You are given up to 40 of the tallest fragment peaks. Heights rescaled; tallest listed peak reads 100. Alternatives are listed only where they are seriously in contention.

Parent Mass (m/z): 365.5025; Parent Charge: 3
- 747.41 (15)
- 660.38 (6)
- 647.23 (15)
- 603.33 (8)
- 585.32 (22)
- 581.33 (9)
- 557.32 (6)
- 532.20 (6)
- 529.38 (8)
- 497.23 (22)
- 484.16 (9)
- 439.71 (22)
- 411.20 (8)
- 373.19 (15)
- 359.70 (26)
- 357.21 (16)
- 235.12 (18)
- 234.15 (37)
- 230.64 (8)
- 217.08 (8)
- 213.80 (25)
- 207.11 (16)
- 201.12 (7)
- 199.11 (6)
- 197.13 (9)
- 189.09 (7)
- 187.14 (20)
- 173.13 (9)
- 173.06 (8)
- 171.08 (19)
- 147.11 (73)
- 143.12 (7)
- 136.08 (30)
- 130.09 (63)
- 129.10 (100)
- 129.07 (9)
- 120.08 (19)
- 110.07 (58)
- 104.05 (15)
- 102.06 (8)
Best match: TDGCHAYLSK
Estimated probability: 99%
Next best: none close
Modified residues: none | Formula: C46H71N13O16S | Calculated mass: 1093.4862 Da | Precursor error: -0.5 ppm | Cleavages seen: 7 of 9 | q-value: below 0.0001 | Protein: Adenylyl cyclase-associated protein 1 (Cap1, P40124) | Position in protein: 412-421 | Precursor neutral mass: 1093.486 Da
Ion assignments: 129.10 is y1-H2O | 147.11 is y1 | 130.09 is y1-NH3 | 110.07 is imm(H) | 234.15 is y2 | 136.08 is imm(Y) | 359.70 is y6 2+ | 497.23 is y9 2+ | 439.71 is y8 2+ | 173.13 is int(LS-CO) | 581.33 is y5 | 217.08 is b2 | 173.06 is int(DG) | 411.20 is y7 2+ | 201.12 is int(LS) | 189.09 is a2

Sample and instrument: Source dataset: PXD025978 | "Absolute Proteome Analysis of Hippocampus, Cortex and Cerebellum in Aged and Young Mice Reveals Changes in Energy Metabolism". Species sampled: Mus musculus. Sample details: strain: C57BL/10J; extract: SDS lysate, MED FASP LysC and trypsin digest. Digested with trypsin. The fragmentation method was HCD, and the measurements were made on Q Exactive HF.